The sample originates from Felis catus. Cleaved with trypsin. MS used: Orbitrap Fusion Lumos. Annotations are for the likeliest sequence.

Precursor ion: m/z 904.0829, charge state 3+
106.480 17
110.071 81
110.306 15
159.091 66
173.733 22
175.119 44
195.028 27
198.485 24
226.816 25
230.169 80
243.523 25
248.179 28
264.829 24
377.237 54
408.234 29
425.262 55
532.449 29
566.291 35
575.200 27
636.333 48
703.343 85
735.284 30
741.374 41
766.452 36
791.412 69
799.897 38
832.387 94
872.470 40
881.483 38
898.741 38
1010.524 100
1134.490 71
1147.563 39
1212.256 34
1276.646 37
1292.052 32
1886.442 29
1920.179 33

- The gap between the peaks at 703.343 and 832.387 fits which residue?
  The separation is 129.044, consistent with glutamate (E) at residue mass 129.043.

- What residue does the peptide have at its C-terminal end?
  Arginine, symbol R.

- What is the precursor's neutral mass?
  2709.227 Da. Working: subtract the proton mass 1.00728 from the m/z, then multiply by 3.

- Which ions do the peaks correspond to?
  y8+ 1010.524 | b5+ 832.387 | b4+ 703.343 | imm H 110.071 | tag ion 230.169 | b8+ 1134.490 | imm W 159.091 | y3+ 425.262 | y1+ 175.119 | y7+ 881.483 | y6+ 766.452 | y3-NH3+ 408.234

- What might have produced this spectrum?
    (tmt)-TEQDEMGNWNEHEDELVHLR | high, 99%

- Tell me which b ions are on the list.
  b4, b5 and b8.

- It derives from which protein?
  Dihydropyrimidine dehydrogenase [NADP(+)] (DPYD, A0ABI7YEE6), residues 411 to 430.